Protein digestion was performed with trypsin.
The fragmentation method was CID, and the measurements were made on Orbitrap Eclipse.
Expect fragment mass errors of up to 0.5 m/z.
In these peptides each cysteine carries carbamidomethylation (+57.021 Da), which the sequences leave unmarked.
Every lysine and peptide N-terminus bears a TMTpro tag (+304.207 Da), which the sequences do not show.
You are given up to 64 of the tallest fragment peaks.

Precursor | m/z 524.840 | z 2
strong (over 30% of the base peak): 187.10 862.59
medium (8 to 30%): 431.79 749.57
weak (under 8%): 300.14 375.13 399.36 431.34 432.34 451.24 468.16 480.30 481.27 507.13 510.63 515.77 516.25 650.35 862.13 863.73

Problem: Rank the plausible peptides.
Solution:
- FVVVLPA: 0.98

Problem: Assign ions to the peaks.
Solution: 862.59 is b5 | 187.10 is y2 | 749.57 is b4 | 480.30 is y5-H2O | 515.77 is precursor-H2O 2+ | 300.14 is y3 | 863.73 is b5 isotope | 650.35 is b3 | 481.27 is y5-H2O isotope

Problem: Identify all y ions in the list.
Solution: y2 and y3.

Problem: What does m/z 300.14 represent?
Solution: The signal at m/z 300.14 corresponds to y3, namely the last 3 residues (LPA), charge 1+.

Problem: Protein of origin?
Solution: RNA-binding protein Jag (KY5_4059c, A0A291QC59), residues 165 to 171; the same sequence is also encoded elsewhere (other genes: 1).